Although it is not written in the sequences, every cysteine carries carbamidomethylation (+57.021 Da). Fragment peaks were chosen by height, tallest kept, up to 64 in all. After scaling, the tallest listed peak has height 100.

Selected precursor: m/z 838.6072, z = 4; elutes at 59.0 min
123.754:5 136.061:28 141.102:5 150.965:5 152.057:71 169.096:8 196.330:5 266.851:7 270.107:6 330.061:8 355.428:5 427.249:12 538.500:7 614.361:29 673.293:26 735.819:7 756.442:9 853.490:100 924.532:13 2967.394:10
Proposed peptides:
1. IDEHDGDQS(ph)NEDDEDKAEAPHAPAAPSALAR (60%)
Neutral mass: 3350.400 Da
Peak assignments: 141.102: internal AP-CO; 169.096: internal AP; 427.249: y9++; 614.361: y6; 756.442: y8; 853.490: y9; 924.532: y10

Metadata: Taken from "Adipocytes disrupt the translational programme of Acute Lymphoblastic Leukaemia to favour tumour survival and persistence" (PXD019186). Sample organism: Homo sapiens. Recorded for this sample: strain: Nalm-6; material: leukaemia cells isolated from co-culture; health: acute lymphoblastic leukaemia; medium: RPMI 1640 with 10% FBS; extract: phosphopeptides (TiO2 enrichment). Proteins were cut into peptides with trypsin. Acquisition instrument: Q Exactive.